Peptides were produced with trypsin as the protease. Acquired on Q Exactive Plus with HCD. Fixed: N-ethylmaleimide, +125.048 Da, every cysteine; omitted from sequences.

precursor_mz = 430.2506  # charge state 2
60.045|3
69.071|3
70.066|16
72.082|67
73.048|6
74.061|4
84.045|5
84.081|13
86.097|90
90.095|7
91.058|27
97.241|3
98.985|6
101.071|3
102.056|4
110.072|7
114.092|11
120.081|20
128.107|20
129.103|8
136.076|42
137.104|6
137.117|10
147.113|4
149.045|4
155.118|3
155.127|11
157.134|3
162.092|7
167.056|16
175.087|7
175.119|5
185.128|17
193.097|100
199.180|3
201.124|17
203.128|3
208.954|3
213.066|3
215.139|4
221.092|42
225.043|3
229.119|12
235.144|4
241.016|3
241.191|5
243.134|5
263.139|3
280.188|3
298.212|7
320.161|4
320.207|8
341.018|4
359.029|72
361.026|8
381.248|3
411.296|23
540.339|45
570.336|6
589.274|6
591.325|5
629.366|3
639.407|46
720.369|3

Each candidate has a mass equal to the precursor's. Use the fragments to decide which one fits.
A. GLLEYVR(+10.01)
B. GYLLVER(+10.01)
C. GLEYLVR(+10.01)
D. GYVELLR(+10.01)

The peptide is GYVELLR(+10.01) (D). Matches (b and y ions) = 1 for A, 4 for B, 1 for C and 8 for D.

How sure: 98%
Annotation: 193.097 -> a2, 86.097 -> L/I immonium, 72.082 -> V immonium, 639.407 -> y5, 540.339 -> y4, 221.092 -> b2, 136.076 -> Y immonium, 411.296 -> y3, 201.124 -> int VE-CO, 185.128 -> y1, 229.119 -> int VE, 320.207 -> y5(2+), 298.212 -> y2, 243.134 -> int EL, 84.045 -> E-H2O immonium, 320.161 -> b3, 235.144 -> int YV-CO, 102.056 -> E immonium, 215.139 -> int EL-CO, 263.139 -> int YV